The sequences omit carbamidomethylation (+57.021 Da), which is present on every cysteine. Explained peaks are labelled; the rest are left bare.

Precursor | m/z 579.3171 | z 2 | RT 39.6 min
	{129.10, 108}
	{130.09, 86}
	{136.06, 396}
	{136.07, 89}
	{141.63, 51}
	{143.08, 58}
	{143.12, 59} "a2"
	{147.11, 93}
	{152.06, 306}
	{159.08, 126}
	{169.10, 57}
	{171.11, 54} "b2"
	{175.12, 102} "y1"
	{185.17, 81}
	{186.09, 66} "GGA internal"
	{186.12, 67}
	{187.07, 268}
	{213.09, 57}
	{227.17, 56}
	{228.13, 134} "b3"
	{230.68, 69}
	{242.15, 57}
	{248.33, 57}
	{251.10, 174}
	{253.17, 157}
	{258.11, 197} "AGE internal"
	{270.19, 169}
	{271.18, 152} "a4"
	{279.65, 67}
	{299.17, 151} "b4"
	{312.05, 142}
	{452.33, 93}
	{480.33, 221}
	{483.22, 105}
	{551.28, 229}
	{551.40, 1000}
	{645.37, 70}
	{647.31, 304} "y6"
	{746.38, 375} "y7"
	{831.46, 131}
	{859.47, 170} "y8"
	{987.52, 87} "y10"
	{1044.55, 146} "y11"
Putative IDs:
- LGGAIVSQAGER: 0.99
Modified residues: none | Formula: C48H84N16O17 | Protein match: Acyl-CoA synthetase (AMP-forming)/AMP-acid ligase II (matB, Q1LJK9) | Measured neutral mass: 1156.620 Da

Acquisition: Species of origin: Cupriavidus metallidurans CH34. Experimental condition: medium: Tris-buffered mineral salt medium with sodium gluconate. Proteins were proteolysed with trypsin. The mass spectrometer used was Orbitrap Exploris 480, with HCD as the fragmentation method.